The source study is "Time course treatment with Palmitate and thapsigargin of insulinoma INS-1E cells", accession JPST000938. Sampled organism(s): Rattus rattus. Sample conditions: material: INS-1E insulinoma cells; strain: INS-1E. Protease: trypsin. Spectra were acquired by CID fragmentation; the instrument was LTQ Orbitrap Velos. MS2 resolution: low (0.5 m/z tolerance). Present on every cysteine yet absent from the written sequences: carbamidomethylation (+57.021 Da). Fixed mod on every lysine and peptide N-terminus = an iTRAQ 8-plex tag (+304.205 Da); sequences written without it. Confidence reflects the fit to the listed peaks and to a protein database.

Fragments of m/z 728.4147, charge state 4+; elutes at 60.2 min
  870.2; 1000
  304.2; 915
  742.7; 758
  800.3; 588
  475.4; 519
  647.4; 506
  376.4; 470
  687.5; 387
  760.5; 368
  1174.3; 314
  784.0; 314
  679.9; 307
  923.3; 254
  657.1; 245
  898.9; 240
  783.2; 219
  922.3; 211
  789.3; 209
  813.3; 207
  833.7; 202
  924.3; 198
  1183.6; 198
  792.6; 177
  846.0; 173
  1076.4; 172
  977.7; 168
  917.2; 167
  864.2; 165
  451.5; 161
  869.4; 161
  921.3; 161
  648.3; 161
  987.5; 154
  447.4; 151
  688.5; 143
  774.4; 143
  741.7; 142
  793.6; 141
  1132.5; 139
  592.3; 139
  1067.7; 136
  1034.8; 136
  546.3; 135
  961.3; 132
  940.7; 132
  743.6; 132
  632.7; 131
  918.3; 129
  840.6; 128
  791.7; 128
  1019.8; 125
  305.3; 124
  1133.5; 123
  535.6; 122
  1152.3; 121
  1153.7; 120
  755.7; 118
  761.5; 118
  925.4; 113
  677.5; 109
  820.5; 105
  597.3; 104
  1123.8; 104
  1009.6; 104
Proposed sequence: AVPDRNLLEDRVLQNLLTIEER (99%)
Calculated monoisotopic mass: 2909.6241 Da
Error: +1.9 ppm
Share of listed intensity explained: 57%
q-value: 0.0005
Order not shown by the fragments: P3-D4, L8-E9, V12-L13, I19-E20, E21-R22
Fragment assignments: 870.2 (b(20)^3); 304.2 (y(2)); 742.7 (y(12)^2); 800.3 (y(13)^2); 475.4 (b(2)); 647.4 (y(5)); 376.4 (b(1)); 687.5 (b(4)); 760.5 (y(6)); 1174.3 (b(18)-18^2); 657.1 (b(9)^2); 898.9 (b(13)^2); 792.6 (b(11)^2); 1076.4 (b(16)^2); 977.7 (y(16)^2); 921.3 (y(15)^2); 648.3 (y(5)+i); 987.5 (y(8)); 447.4 (a(2)); 688.5 (b(4)+i); 1034.8 (y(17)^2); 546.3 (y(4)); 1019.8 (b(15)^2); 761.5 (y(6)+i); 1123.8 (b(17)-18^2)